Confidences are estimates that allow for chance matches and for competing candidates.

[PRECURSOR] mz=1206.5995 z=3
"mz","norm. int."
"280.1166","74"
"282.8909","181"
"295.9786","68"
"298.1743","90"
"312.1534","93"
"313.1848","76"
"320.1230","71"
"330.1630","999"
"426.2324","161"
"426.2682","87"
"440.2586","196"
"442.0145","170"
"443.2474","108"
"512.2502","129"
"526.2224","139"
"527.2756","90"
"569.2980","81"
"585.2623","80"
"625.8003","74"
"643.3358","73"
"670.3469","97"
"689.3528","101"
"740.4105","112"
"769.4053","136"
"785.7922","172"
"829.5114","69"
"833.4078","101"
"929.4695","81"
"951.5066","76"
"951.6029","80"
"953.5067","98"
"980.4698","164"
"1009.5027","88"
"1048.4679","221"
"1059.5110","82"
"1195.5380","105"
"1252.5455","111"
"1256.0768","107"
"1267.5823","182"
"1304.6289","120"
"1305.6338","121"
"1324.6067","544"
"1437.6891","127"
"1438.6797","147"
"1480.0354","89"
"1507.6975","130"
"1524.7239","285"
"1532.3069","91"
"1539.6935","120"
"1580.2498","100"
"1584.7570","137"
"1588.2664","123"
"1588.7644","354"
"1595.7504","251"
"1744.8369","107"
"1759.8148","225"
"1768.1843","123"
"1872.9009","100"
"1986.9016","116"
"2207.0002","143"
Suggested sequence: SELLPTVQTLESLGYDLYASLGTADFYTEHGVK
How sure: fairly confident, 90%
Next best: none
Modified residues: none
Chemical formula: C164H249N37O55
Backbone bonds with an ion: 15 of 32
Protein match: Multifunctional protein CAD (CAD, A0A671UBA5)
Protein's organism: Sparus aurata
Measured neutral mass: 3616.777 Da
Residues the ladder does not order: S1-L3, P5-V7, Q8-L13, G14-Y15, D16-Y18, T23-D25, H30-K33
Fragment annotation:
298.1743  internal-PTV
312.1534  b3-18
330.1630  b3
426.2324  internal-PTVQ
440.2586  y4
443.2474  b4
527.2756  internal-PTVQT
569.2980  y5
670.3469  y6
740.4105  b7
833.4078  y7
951.5066  b9-18
980.4698  y8
1195.5380  y22-17^2
1267.5823  y11
1324.6067  y12
1437.6891  y13
1507.6975  y14-17
1524.7239  y14
1588.2664  y29^2
1588.7644  y29^2 13C
1595.7504  y15
1986.9016  y18
2207.0002  y20

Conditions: Sample organism: Sparus aurata. The sample: material: skin mucus; treatment: hypoxia. Digestion protease: trypsin. Analysis was carried out on Q Exactive.